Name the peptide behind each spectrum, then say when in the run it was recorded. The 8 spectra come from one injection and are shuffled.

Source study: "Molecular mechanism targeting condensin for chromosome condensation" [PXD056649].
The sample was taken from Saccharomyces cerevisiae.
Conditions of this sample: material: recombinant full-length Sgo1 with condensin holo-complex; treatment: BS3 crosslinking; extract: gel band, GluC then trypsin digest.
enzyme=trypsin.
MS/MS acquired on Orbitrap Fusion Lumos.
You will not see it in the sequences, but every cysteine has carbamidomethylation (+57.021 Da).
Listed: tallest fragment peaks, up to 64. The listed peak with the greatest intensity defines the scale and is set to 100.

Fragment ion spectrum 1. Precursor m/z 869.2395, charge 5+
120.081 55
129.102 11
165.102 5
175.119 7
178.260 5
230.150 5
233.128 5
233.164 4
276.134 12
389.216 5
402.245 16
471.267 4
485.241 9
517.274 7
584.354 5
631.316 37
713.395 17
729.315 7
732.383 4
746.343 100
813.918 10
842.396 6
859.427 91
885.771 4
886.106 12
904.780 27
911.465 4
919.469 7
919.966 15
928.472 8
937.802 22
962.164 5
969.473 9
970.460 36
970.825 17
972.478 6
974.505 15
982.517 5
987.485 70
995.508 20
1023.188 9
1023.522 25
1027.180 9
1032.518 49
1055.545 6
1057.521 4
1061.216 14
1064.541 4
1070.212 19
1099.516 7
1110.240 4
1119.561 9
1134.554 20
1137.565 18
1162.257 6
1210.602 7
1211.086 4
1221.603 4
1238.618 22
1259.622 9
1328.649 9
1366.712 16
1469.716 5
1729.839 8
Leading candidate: RVTNLEFNYTKPYPNFEASFVHGVVGQLFQIDNDNIR
Estimated probability: 0.99
Ion assignments: 120.081 = b(2)-NH3++, 175.119 = y(1)+, 230.150 = int. TK, 276.134 = int. FQ, 389.216 = int. KPY, 402.245 = y(3)+, 471.267 = b(4)+, 485.241 = y(8)-H2O++, 517.274 = y(4)+, 584.354 = b(5)+, 631.316 = y(5)+, 713.395 = b(6)+, 729.315 = y(6)-NH3+, 732.383 = b(12)++, 746.343 = y(6)+, 813.918 = b(13)++, 842.396 = y(7)-NH3+, 859.427 = y(7)+, 885.771 = b(22)+++, 886.106 = b(22)+++ M+1, 904.780 = b(23)+++, 919.469 = b(15)++, 919.966 = b(15)++ M+1, 937.802 = b(24)+++, 969.473 = y(8)-H2O+, 970.460 = y(8)-NH3+, 970.825 = b(25)+++, 974.505 = b(8)+, 987.485 = y(8)+, 1032.518 = b(27)+++, 1057.521 = b(17)++, 1070.212 = b(28)+++, 1119.561 = b(9)-H2O+, 1134.554 = y(9)+, 1137.565 = b(9)+, 1210.602 = y(31)+++, 1238.618 = b(10)+, 1259.622 = b(21)++, 1366.712 = b(11)+
Retention time: 113.2 min

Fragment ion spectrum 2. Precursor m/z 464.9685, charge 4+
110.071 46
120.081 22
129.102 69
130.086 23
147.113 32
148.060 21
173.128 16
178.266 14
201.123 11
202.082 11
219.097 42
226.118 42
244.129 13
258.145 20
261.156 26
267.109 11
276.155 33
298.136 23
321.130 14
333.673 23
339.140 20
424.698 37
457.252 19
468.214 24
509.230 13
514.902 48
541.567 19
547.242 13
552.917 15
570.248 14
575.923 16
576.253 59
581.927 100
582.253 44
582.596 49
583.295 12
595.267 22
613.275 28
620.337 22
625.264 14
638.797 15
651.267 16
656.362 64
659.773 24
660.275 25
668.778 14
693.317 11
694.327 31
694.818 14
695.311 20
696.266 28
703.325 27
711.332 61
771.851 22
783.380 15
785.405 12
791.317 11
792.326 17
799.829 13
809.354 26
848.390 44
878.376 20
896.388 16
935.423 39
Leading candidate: LSNHENNLSHESSFNK
Estimated probability: 0.99
Ion assignments: 110.071 = H immonium, 120.081 = F immonium, 129.102 = y(1)-H2O+, 130.086 = y(1)-NH3+, 147.113 = y(1)+, 173.128 = a(2)+, 201.123 = b(2)+, 202.082 = int. SN, 244.129 = y(2)-NH3+, 261.156 = y(2)+, 267.109 = int. HE, 298.136 = b(3)-NH3+, 321.130 = int. SNH-H2O, 339.140 = int. SNH, 424.698 = y(7)++, 468.214 = y(8)++, 514.902 = y(13)+++, 552.917 = y(14)+++, 581.927 = y(15)+++, 638.797 = y(11)++, 693.317 = y(6)-H2O+, 695.311 = b(6)+, 703.325 = y(12)++, 711.332 = y(6)+, 771.851 = y(13)++, 792.326 = b(7)-NH3+, 809.354 = b(7)+, 848.390 = y(7)+, 935.423 = y(8)+
Retention time: 40.6 min

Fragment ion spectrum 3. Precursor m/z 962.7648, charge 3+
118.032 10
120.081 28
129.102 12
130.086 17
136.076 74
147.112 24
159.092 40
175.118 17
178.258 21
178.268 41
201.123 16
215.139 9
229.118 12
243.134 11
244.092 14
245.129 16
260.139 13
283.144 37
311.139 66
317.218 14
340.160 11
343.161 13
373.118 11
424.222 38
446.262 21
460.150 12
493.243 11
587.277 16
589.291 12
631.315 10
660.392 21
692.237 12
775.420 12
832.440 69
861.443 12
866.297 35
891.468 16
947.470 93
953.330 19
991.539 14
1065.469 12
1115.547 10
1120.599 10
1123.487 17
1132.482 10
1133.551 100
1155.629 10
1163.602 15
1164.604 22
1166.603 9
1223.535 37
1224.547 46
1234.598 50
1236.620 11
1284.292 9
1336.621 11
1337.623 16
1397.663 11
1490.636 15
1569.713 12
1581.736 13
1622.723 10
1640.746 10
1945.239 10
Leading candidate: FYLLSPDCSYAGDYTWDGDTLEAVK
Estimated probability: 0.99
Ion assignments: 120.081 = F immonium, 129.102 = y(1)-H2O+, 130.086 = y(1)-NH3+, 136.076 = Y immonium, 147.112 = y(1)+, 159.092 = W immonium, 201.123 = int. LS, 215.139 = int. TL, 243.134 = int. LE, 244.092 = int. AGD, 283.144 = a(2)+, 311.139 = b(2)+, 317.218 = y(3)+, 373.118 = int. PDC, 424.222 = b(3)+, 446.262 = y(4)+, 460.150 = int. SPDC, 660.392 = y(6)+, 775.420 = y(7)+, 832.440 = y(8)+, 947.470 = y(9)+, 1065.469 = b(9)-H2O+, 1115.547 = y(10)-H2O+, 1133.551 = y(10)+, 1223.535 = y(22)-NH3++, 1234.598 = y(11)+, 1397.663 = y(12)+, 1569.713 = y(14)+, 1622.723 = y(15)-H2O+, 1640.746 = y(15)+
Retention time: 117.2 min

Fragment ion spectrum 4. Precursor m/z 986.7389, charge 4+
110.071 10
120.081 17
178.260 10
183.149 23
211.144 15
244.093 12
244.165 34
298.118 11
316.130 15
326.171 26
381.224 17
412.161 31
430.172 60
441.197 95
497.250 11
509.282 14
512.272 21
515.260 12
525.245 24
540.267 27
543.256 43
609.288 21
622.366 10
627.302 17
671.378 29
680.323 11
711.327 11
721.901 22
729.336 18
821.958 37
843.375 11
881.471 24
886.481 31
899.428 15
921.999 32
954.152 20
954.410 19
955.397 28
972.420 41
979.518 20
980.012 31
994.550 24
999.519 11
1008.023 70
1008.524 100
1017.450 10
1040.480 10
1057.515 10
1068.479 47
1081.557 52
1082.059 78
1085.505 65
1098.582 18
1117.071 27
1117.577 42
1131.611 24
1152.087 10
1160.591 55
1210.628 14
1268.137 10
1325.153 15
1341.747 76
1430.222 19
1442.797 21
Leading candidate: EWNIWNEIPIDDVSAFGDAESLTPLHLCVLGAHPK
Estimated probability: 0.99
Ion assignments: 110.071 = H immonium, 120.081 = F immonium, 183.149 = int. IP-CO, 211.144 = int. IP, 244.093 = int. NE, 244.165 = y(2)+, 298.118 = b(2)-H2O+, 316.130 = b(2)+, 326.171 = int. PID, 381.224 = y(3)+, 412.161 = b(3)-H2O+, 430.172 = b(3)+, 441.197 = int. PIDD, 509.282 = y(5)+, 515.260 = a(4)+, 525.245 = b(4)-H2O+, 540.267 = int. PIDDV, 543.256 = b(4)+, 622.366 = y(6)+, 627.302 = int. PIDDVS, 671.378 = y(12)++, 711.327 = b(5)-H2O+, 721.901 = y(13)++, 729.336 = b(5)+, 821.958 = y(15)++, 843.375 = b(6)+, 881.471 = y(8)+, 886.481 = y(16)++, 921.999 = y(17)++, 954.410 = b(7)-H2O+, 955.397 = b(7)-NH3+, 972.420 = b(7)+, 979.518 = y(18)++, 980.012 = y(18)++ M+1, 994.550 = y(9)+, 999.519 = y(19)-NH3++, 1008.023 = y(19)++, 1008.524 = y(19)++ M+1, 1057.515 = a(8)+, 1068.479 = b(8)-NH3+, 1081.557 = y(20)++, 1082.059 = y(20)++ M+1, 1085.505 = b(8)+, 1117.071 = y(21)++, 1117.577 = y(21)++ M+1, 1131.611 = y(10)+, 1152.087 = y(22)-NH3++, 1160.591 = y(22)++, 1325.153 = y(25)++, 1341.747 = y(12)+, 1430.222 = y(27)++, 1442.797 = y(13)+
Retention time: 127.5 min

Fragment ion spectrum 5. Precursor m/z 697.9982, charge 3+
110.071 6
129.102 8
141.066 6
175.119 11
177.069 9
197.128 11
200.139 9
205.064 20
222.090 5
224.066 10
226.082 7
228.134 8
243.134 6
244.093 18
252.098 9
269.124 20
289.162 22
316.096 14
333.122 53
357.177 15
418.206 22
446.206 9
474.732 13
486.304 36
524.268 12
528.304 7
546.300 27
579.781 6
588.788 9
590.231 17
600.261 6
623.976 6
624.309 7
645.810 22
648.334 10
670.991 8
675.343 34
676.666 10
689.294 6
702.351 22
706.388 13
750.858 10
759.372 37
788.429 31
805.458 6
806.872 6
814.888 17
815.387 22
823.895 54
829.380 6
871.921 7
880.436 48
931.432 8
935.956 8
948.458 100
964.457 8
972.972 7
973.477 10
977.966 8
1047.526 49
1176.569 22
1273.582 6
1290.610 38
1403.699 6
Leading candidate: M[Oxidation]GQIENLNEVCLEKENR
Estimated probability: 0.99
Ion assignments: 141.066 = b(2)-CH4SO+, 175.119 = y(1)+, 177.069 = a(2)+, 200.139 = int. NL-CO, 205.064 = b(2)+, 226.082 = int. EN-H2O, 228.134 = int. NL, 243.134 = int. IE, 244.093 = int. EN, 269.124 = b(3)-CH4SO+, 289.162 = y(2)+, 316.096 = b(3)-NH3+, 333.122 = b(3)+, 357.177 = int. IEN, 418.206 = y(3)+, 446.206 = b(4)+, 474.732 = y(7)++, 524.268 = y(8)++, 546.300 = y(4)+, 579.781 = y(9)-H2O++, 588.788 = y(9)++, 645.810 = y(10)++, 675.343 = y(5)+, 676.666 = p-CH4SO+++, 689.294 = b(6)+, 702.351 = y(11)++, 750.858 = y(12)-NH3++, 759.372 = y(12)++, 788.429 = y(6)+, 814.888 = y(13)-H2O++, 815.387 = y(13)-NH3++, 823.895 = y(13)++, 829.380 = b(14)-NH3++, 871.921 = y(14)-NH3++, 880.436 = y(14)++, 931.432 = y(7)-NH3+, 935.956 = y(15)-NH3++, 948.458 = y(7)+, 964.457 = y(16)-NH3++, 972.972 = y(16)++, 973.477 = y(16)++ M+1, 1047.526 = y(8)+, 1176.569 = y(9)+, 1273.582 = y(10)-NH3+, 1290.610 = y(10)+, 1403.699 = y(11)+
Retention time: 64.8 min

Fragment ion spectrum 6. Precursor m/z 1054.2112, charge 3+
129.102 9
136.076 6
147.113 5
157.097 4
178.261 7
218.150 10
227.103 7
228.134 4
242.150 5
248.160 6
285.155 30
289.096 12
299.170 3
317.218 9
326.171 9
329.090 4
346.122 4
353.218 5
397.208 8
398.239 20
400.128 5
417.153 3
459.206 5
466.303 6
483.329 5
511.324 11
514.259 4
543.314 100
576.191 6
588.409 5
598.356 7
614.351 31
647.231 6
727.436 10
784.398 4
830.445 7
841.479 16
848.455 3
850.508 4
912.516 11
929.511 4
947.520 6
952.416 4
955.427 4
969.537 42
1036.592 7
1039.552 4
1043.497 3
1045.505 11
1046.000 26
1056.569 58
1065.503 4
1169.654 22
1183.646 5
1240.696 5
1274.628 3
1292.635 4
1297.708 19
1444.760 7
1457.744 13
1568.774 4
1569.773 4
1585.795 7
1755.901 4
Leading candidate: GVQLLSSYVTDELGIQCGALSGANLAPEVAK
Estimated probability: 0.99
Ion assignments: 129.102 = a(2)+, 136.076 = Y immonium, 147.113 = y(1)+, 157.097 = b(2)+, 218.150 = y(2)+, 227.103 = int. PE, 228.134 = int. VQ, 242.150 = int. QL, 285.155 = b(3)+, 289.096 = int. QC, 299.170 = int. GIQ, 317.218 = y(3)+, 326.171 = int. PEV, 346.122 = int. TDE, 397.208 = int. APEV, 398.239 = b(4)+, 417.153 = int. QCGA, 459.206 = int. TDEL, 483.329 = a(5)+, 511.324 = b(5)+, 543.314 = y(5)+, 598.356 = b(6)+, 614.351 = y(6)+, 727.436 = y(7)+, 784.398 = y(16)-H2O++, 830.445 = b(8)-H2O+, 841.479 = y(8)+, 848.455 = b(8)+, 912.516 = y(9)+, 929.511 = b(9)-H2O+, 947.520 = b(9)+, 969.537 = y(10)+, 1039.552 = y(11)-NH3+, 1056.569 = y(11)+, 1169.654 = y(12)+, 1240.696 = y(13)+, 1274.628 = b(12)-H2O+, 1292.635 = b(12)+, 1297.708 = y(14)+, 1457.744 = y(15)+, 1568.774 = y(16)-NH3+, 1569.773 = y(16)-NH3+ M+1, 1585.795 = y(16)+, 1755.901 = y(18)+
Retention time: 121.0 min

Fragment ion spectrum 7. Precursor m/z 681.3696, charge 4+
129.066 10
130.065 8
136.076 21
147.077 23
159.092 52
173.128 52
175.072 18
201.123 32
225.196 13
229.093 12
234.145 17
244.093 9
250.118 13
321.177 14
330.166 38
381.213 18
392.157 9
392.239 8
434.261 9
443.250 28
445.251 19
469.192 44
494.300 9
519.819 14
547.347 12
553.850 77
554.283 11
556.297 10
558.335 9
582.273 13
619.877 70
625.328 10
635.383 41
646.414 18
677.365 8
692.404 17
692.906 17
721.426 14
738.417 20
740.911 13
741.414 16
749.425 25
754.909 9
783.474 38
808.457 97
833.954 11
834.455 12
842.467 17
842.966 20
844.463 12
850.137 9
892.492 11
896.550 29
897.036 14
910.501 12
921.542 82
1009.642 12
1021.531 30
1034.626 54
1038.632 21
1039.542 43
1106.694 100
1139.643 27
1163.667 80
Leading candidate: SSSLLHLATEWNNYPLLHVLLSSK
Estimated probability: 0.99
Ion assignments: 136.076 = Y immonium, 147.077 = a(2)+, 159.092 = W immonium, 173.128 = int. SL-CO, 175.072 = b(2)+, 201.123 = int. SL, 229.093 = int. NN, 234.145 = y(2)+, 244.093 = b(3)-H2O+, 321.177 = y(3)+, 392.157 = int. NNY, 392.239 = y(7)++, 434.261 = y(4)+, 547.347 = y(5)+, 553.850 = y(10)++, 625.328 = b(6)+, 635.383 = y(11)++, 646.414 = y(6)+, 692.404 = y(12)++, 692.906 = y(12)++ M+1, 738.417 = b(7)+, 740.911 = y(13)-NH3++, 741.414 = y(13)-NH3++ M+1, 749.425 = y(13)++, 783.474 = y(7)+, 833.954 = y(14)-NH3++, 834.455 = y(14)-NH3++ M+1, 842.467 = y(14)++, 842.966 = y(14)++ M+1, 850.137 = y(22)+++, 892.492 = b(9)-H2O+, 896.550 = y(8)+, 910.501 = b(9)+, 1009.642 = y(9)+, 1021.531 = b(10)-H2O+, 1039.542 = b(10)+, 1106.694 = y(10)+
Retention time: 119.2 min

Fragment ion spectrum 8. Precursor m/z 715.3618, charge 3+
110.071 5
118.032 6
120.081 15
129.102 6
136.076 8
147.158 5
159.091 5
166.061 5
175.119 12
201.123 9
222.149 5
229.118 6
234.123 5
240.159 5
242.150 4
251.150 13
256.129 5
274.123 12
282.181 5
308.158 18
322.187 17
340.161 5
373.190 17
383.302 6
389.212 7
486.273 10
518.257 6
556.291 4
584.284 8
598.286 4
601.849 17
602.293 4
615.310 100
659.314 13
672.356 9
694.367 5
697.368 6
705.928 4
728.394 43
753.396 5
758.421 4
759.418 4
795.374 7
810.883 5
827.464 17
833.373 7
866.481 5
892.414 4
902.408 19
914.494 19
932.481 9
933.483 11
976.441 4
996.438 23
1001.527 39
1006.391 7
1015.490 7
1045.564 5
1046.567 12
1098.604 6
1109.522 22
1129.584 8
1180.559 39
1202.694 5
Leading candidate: LCVLWDDLQSSVIPEVDR
Estimated probability: 0.99
Ion assignments: 159.091 = W immonium, 175.119 = y(1)+, 201.123 = int. DL-CO, 229.118 = int. DL, 242.150 = int. LQ, 274.123 = b(2)+, 308.158 = y(5)++, 373.190 = b(3)+, 389.212 = y(3)+, 486.273 = b(4)+, 518.257 = y(4)+, 556.291 = y(10)-H2O++, 598.286 = y(5)-NH3+, 615.310 = y(5)+, 672.356 = b(5)+, 728.394 = y(6)+, 827.464 = y(7)+, 902.408 = b(7)+, 914.494 = y(8)+, 1001.527 = y(9)+, 1015.490 = b(8)+, 1129.584 = y(10)+
Retention time: 118.5 min